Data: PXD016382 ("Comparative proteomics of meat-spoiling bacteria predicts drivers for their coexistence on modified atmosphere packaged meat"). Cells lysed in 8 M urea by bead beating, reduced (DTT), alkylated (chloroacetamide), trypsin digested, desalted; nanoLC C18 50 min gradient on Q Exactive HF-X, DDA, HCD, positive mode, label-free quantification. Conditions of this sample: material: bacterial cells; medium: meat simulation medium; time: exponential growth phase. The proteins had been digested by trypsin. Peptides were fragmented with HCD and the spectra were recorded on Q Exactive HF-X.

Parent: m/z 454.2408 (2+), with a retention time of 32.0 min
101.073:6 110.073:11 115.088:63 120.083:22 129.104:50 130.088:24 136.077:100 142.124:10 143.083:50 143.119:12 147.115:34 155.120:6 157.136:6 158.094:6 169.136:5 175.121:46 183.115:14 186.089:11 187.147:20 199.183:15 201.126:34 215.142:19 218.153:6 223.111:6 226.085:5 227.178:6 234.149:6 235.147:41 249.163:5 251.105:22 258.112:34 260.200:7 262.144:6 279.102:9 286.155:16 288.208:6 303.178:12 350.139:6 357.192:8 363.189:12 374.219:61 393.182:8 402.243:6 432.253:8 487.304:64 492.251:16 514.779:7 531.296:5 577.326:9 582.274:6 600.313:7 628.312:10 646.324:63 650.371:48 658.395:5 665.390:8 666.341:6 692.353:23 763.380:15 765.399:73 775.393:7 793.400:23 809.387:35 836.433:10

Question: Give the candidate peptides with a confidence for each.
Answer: AAN(+0.98)YLAQR [0.99]

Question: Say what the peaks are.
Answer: y1 175.121, y2 303.178, y3 374.219, y4 487.304, y5 650.371, y6 765.399, y7 836.433, b2 143.083, b3 258.112, y1-NH3 158.094, y2-NH3 286.155, y3-NH3 357.192, a2 115.088, int N(+0.98)Y-CO 251.105, int N(+0.98)Y 279.102, int AN(+0.98)Y 350.139, imm. Q 101.073, imm. Y 136.077

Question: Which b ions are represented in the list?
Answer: b2 and b3.

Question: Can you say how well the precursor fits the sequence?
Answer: We calculate m/z 454.2352, so the error is +12.2 ppm.